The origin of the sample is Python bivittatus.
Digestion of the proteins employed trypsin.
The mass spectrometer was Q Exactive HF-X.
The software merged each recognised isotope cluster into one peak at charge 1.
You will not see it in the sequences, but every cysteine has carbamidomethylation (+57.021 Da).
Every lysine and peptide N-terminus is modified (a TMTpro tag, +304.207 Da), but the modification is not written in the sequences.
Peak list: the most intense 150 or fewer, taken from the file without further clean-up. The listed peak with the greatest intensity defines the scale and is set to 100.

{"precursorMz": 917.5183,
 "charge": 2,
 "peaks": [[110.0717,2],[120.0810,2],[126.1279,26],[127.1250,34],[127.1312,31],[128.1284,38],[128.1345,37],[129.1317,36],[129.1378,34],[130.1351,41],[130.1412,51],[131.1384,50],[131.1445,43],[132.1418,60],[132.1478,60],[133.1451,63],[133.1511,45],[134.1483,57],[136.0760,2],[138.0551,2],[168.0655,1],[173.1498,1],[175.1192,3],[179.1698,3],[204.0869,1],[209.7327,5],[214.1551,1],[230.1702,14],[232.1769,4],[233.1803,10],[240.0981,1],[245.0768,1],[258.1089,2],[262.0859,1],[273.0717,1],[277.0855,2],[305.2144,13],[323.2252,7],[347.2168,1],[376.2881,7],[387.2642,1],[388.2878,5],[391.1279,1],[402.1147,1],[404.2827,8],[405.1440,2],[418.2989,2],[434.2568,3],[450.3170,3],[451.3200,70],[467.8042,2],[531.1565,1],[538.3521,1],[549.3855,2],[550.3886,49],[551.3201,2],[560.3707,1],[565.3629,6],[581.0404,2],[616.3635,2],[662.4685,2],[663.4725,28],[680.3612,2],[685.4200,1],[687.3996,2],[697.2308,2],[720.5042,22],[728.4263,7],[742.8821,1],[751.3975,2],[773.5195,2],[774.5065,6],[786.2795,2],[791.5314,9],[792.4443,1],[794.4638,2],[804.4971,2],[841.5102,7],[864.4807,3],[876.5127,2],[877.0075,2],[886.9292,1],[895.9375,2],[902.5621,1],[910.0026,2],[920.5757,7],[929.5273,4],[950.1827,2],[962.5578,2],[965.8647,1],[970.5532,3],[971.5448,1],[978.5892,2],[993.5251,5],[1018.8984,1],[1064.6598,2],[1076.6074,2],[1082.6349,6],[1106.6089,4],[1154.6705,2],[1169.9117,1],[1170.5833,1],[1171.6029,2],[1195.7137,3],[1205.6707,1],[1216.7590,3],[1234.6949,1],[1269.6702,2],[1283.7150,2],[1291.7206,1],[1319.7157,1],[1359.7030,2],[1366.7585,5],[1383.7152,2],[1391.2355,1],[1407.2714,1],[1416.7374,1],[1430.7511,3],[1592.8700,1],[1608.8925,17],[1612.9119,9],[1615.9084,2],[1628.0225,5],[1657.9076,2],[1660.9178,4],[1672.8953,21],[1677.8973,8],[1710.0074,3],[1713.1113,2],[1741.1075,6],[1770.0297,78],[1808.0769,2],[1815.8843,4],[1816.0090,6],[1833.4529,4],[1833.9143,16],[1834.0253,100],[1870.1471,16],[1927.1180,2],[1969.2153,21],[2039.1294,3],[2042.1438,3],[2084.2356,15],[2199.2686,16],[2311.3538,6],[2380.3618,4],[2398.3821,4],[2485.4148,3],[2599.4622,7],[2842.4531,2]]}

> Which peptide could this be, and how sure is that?
* VM[Oxidation]EALELYNK	high

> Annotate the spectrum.
reporter: 126.1279
reporter: 127.1250
reporter: 127.1312
reporter: 128.1284
reporter: 128.1345
reporter: 129.1317
reporter: 129.1378
reporter: 130.1351
reporter: 130.1412
reporter: 131.1384
reporter: 131.1445
reporter: 132.1418
reporter: 132.1478
reporter: 133.1451
reporter: 133.1511
reporter: 134.1483
immonium Y: 136.0760
intact tag: 305.2144
a1: 376.2881
b1: 404.2827
y1: 451.3200
b2: 551.3201
y2: 565.3629
b3-CH4SO: 616.3635
b3: 680.3612
b4-CH4SO: 687.3996
y3: 728.4263
b4: 751.3975
y4: 841.5102
b5: 864.4807
b6-CH4SO: 929.5273
y5: 970.5532
b6: 993.5251
b7: 1106.6089
y7: 1154.6705
b8-CH4SO: 1205.6707
b8: 1269.6702
y8: 1283.7150
b9-CH4SO: 1319.7157
y9-CH4SO: 1366.7585
b9: 1383.7152
y9: 1430.7511
precursor: 1834.0253

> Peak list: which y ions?
y1, y2, y3, y4, y5, y7, y8 and y9.